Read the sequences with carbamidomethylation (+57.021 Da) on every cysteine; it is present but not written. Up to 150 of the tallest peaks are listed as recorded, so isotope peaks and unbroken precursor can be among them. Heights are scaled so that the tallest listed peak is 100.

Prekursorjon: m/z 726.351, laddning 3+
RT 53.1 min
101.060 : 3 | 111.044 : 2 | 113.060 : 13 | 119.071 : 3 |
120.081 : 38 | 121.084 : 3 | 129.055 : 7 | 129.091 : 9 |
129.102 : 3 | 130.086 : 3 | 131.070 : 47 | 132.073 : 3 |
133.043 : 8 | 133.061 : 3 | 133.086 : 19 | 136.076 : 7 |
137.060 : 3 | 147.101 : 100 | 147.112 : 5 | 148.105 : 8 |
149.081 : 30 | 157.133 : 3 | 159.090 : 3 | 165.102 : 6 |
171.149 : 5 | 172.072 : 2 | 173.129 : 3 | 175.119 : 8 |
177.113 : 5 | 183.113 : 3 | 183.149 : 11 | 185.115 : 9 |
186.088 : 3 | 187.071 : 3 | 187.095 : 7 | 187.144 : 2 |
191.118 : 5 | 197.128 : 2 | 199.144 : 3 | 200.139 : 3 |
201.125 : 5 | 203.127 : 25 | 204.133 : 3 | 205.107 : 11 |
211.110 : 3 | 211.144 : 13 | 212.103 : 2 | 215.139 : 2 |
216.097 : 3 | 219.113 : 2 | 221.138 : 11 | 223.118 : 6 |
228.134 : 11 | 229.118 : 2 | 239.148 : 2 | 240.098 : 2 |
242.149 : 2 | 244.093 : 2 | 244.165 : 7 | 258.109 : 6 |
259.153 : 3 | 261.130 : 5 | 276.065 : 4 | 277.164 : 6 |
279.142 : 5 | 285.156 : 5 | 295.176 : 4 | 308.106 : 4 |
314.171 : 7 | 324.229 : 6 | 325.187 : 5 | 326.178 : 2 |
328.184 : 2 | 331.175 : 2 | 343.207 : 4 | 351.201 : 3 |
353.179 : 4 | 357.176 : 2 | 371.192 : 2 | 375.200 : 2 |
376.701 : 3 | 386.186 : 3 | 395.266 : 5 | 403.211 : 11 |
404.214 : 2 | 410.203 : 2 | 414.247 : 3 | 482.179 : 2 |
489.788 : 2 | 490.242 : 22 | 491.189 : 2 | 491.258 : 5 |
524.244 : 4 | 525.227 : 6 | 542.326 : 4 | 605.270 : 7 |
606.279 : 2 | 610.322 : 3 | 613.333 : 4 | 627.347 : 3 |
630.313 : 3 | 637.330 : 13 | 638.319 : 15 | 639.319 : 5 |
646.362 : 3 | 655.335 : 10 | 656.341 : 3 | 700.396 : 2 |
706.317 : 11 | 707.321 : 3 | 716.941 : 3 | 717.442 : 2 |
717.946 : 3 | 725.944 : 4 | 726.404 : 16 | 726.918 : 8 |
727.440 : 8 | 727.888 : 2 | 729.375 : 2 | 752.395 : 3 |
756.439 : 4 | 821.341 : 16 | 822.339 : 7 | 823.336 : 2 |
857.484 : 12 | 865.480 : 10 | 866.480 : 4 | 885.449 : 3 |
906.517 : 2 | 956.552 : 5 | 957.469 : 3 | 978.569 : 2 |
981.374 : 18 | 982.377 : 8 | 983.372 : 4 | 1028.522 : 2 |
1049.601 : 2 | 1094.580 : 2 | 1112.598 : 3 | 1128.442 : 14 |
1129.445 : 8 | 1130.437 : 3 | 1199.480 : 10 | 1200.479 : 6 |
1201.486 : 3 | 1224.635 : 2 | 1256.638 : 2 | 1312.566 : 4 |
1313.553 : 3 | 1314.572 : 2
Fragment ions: 175.119 is y1+ +R, 403.211 is y3+ +PM, 490.242 is y4+ +S, 605.270 is y5+ +D, 706.317 is y6+ +T, 821.341 is y7+ +D, 981.374 is y8+ +C, 491.189 is y8++, 1128.442 is y9+ +F, 1199.480 is y10+ +A, 1312.566 is y11+ +I, 187.071 is b2+ +EG, 258.109 is b3+ +A, 371.192 is b4+ +L, 655.335 is b7+ +GNI, 752.395 is b8+ +P, 865.480 is b9+ +I, 978.569 is b10+ +I, 1049.601 is b11+ +A, 386.186 is y3-NH3+, 240.098 is b3-H2O+, 353.179 is b4-H2O+, 410.203 is b5-H2O+, 524.244 is b6-H2O+, 525.227 is b6-NH3+, 637.330 is b7-H2O+, 638.319 is b7-NH3+, 627.347 is a7+, 242.149 is GAL internal, 285.156 is LGN internal, 324.229 is IPI internal, 325.187 is NIP internal, 395.266 is PIIA internal, 120.081 is immonium F, 133.043 is immonium C(cam), 121.084 is immonium F 13C, 404.214 is y3+ 13C, 606.279 is y5+ 13C, 639.319 is b7-NH3+ 13C, 656.341 is b7+ 13C, 707.321 is y6+ 13C, 822.339 is y7+ 13C, 823.336 is y7+ 13C2, 866.480 is b9+ 13C, 982.377 is y8+ 13C, 983.372 is y8+ 13C2, 1129.445 is y9+ 13C, 1200.479 is y10+ 13C, 1201.486 is y10+ 13C2
Sequence: EGALGNIPIIAFCDTDSPMR
Match confidence: confident, 99%
Mods: only the fixed ones | Chemical formula: C93H149N25O31S2 | Calculated monoisotopic mass: 2176.0293 Da | Bonds covered: 15 of 19 | Neutral mass: 2176.031 Da

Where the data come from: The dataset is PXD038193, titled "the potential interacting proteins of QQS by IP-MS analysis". The analysed material came from Arabidopsis thaliana. Sample details: material: anthers; time: flower stage 12-15; genotype: QQS overexpression (35S:QQS-GFP); extract: anti-GFP immunoprecipitation. The proteins underwent trypsin digestion. Measured on LTQ (HCD).